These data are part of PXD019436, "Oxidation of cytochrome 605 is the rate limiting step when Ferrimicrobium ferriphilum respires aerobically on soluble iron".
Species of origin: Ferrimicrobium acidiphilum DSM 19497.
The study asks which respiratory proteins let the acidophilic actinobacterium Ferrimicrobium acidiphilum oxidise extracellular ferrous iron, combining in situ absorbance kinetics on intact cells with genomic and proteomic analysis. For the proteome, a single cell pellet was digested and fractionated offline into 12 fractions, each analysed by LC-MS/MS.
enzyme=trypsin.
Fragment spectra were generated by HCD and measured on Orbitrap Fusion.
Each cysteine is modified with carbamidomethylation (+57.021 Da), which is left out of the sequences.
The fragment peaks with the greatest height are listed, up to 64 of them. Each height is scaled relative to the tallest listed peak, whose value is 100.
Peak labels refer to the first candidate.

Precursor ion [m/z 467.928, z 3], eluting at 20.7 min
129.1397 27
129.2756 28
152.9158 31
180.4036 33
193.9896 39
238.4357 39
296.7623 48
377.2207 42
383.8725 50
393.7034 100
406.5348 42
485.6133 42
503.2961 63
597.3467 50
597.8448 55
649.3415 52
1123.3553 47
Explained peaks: y_5 = 503.2961; y_7^2+ +HL = 377.2207; y_12^2+ = 597.3467; b_7 = 649.3415; b_8^2+ +H = 393.7034; y_12^2+ iso1 = 597.8448
Top hit: HAIANAAHLVATGR
Estimated confidence: medium, 80%
Measured neutral mass: 1400.762 Da